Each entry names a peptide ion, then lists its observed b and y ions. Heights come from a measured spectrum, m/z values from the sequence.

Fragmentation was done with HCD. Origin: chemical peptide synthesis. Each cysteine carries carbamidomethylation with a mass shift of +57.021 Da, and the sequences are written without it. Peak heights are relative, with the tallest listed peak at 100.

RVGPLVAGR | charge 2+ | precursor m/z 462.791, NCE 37
175.12 76 (y1);
205.63 3 (b4++);
232.14 10 (y2);
256.18 6 (b2);
262.17 2 (b5++);
303.18 21 (y3);
306.70 9 (y6++);
311.71 3 (b6++);
313.20 20 (b3);
335.21 2 (y7++);
347.22 2 (b7++);
402.25 23 (y4);
515.33 11 (y5);
523.34 76 (b5);
612.38 24 (y6);
622.40 47 (b6);
669.40 100 (y7);
693.44 20 (b7);
750.46 23 (b8);
768.47 75 (y8)

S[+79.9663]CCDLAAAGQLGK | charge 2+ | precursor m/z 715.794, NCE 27
147.11 3 (y1);
204.13 9 (y2);
317.22 8 (y3);
328.04 3 (b2);
445.28 2 (y4);
488.07 3 (b3);
502.30 16 (y5);
552.28 3 (y11++);
573.34 19 (y6);
603.09 3 (b4);
632.29 3 (y12++);
644.37 31 (y7);
715.41 100 (y8);
828.49 11 (y9);
943.52 23 (y10);
1103.55 11 (y11)

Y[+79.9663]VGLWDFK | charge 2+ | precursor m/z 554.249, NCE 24
147.11 3 (y1);
294.18 8 (y2);
343.11 19 (b2);
400.13 15 (b3);
409.21 7 (y3);
513.21 4 (b4);
595.29 24 (y4);
699.29 2 (b5);
708.37 5 (y5);
765.39 100 (y6);
814.32 1 (b6);
864.46 3 (y7)

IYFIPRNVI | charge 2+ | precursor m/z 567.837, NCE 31
132.10 2 (y1);
277.15 38 (b2);
424.22 14 (b3);
501.31 2 (y4);
598.37 75 (y5);
711.45 23 (y6);
858.52 100 (y7);
1003.57 2 (b8);
1021.58 21 (y8)

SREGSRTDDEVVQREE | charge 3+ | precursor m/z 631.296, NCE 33
148.06 6 (y1);
244.14 5 (b2);
277.10 2 (y2);
330.67 2 (y5++);
337.17 8 (b6++);
373.18 3 (b3);
387.70 1 (b7++);
430.20 2 (b4);
433.20 5 (y3);
445.21 70 (b8++);
502.72 100 (b9++);
517.24 2 (b5);
561.26 16 (y4);
567.24 22 (b10++);
616.78 20 (b11++);
660.33 26 (y5);
666.31 25 (b12++);
730.34 12 (b13++);
731.84 2 (y12++);
759.40 16 (y6);
760.35 14 (y13++);
824.87 26 (y14++);
888.44 35 (y7);
1003.47 22 (y8);
1118.50 2 (y9);
1219.54 3 (y10)

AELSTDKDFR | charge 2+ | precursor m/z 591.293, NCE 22
175.12 1 (y1);
201.09 11 (b2);
314.17 4 (b3);
322.19 100 (y2);
391.20 2 (y6++);
401.20 4 (b4);
434.71 7 (y7++);
437.21 2 (y3);
491.25 36 (y8++);
555.77 3 (y9++);
565.31 6 (y4);
617.28 4 (b6);
680.34 4 (y5);
781.38 6 (y6);
860.40 88 (b8);
868.42 11 (y7);
981.50 6 (y8)

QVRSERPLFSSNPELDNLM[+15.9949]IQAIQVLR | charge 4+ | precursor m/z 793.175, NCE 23
175.12 25 (y1);
288.20 25 (y2);
387.27 17 (y3);
470.80 17 (y8++);
515.33 50 (y4);
543.28 8 (b14+++);
544.32 17 (y9++);
580.97 8 (b15+++);
600.86 8 (y10++);
628.41 50 (y5);
657.33 17 (b17+++);
695.02 92 (b18+++);
699.45 75 (y6);
701.37 42 (b12++);
744.04 50 (b19+++);
781.73 8 (b20+++);
814.41 50 (b14++);
824.42 8 (b21+++);
827.51 100 (y7);
848.10 50 (b22+++);
870.96 25 (b15++);
928.47 50 (b16++);
929.49 33 (y24+++);
940.59 58 (y8);
961.50 17 (b25+++);
985.49 83 (b17++);
1042.03 42 (b18++);
1087.63 50 (y9);
1115.55 50 (b19++);
1172.09 17 (b20++);
1271.64 8 (b22++)

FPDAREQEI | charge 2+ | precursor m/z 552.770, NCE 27
132.10 8 (y1);
245.13 9 (b2);
261.14 3 (y2);
422.70 4 (b7++);
479.24 100 (y8++);
487.22 22 (b8++);
745.38 7 (y6);
844.39 13 (b7);
860.41 42 (y7);
957.46 23 (y8);
973.44 8 (b8)

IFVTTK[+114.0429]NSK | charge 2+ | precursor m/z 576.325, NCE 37
147.11 8 (y1);
234.14 6 (y2);
261.16 77 (b2);
348.19 31 (y3);
360.23 2 (b3);
396.71 2 (y6++);
446.25 2 (y7++);
503.27 4 (b8++);
590.33 29 (y4);
691.37 43 (y5);
792.42 100 (y6);
891.49 80 (y7);
1038.56 26 (y8)

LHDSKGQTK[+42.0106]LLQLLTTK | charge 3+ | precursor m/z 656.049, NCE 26
147.11 7 (y1);
248.16 7 (y2);
251.15 41 (b2);
349.21 12 (y3);
366.18 6 (b3);
462.29 7 (y4);
519.27 19 (b9++);
575.38 7 (y5);
575.81 19 (b10++);
632.36 13 (b11++);
696.39 11 (b12++);
703.43 12 (y6);
752.93 14 (b13++);
766.38 2 (b7);
800.99 15 (y14++);
809.47 7 (b14++);
816.52 20 (y7);
858.50 100 (y15++);
859.99 5 (b15++);
927.03 7 (y16++);
929.60 19 (y8);
1099.71 2 (y9);
1200.76 2 (y10);
1385.84 2 (y12)